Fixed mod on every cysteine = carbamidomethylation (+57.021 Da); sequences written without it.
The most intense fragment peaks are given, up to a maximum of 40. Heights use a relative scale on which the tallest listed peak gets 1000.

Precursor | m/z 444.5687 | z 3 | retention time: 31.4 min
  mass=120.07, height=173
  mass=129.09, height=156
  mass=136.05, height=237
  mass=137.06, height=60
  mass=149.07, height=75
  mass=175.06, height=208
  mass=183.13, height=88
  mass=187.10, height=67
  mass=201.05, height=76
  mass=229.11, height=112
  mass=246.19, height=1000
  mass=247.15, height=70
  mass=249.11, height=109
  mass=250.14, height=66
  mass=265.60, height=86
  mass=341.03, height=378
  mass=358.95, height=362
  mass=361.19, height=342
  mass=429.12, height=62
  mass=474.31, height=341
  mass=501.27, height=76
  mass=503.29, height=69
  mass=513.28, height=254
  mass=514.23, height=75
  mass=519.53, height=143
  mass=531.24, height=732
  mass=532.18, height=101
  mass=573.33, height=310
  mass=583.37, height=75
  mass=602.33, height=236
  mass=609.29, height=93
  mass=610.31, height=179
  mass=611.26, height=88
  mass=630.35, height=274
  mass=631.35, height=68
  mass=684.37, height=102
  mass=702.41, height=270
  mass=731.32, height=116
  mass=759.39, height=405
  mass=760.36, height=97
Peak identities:
  175.06 y1 +R
  246.19 y2 +A
  361.19 y3 +D
  474.31 y4 +I
  573.33 y5 +V
  702.41 y6 +E
  531.24 b5
  630.35 b6 +V
  759.39 b7 +E
  229.11 y2-17
  684.37 y6-18
  513.28 b5-18
  129.09 a1
  503.29 a5
  532.18 b5+i
  631.35 b6+i
  760.36 b7+i
Assignment: RATDSVEVIDAR
Est. probability: 99%
Mods: none
Calculated mass: 1330.6841 Da
Error: +0.1 ppm
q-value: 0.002
Source protein: Guanylate kinase (gmk, A0A7Y7QSW9)
Measured neutral mass: 1330.684 Da

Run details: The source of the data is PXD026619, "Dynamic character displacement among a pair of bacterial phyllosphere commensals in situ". Species in the dataset: Rhizobium sp. Leaf68 and Sphingomonas sp. Leaf257. Cleavage enzyme: trypsin. Tandem mass spectra were obtained on Orbitrap Fusion by means of HCD fragmentation. Fragment masses are of low resolution, good to about 0.5 m/z.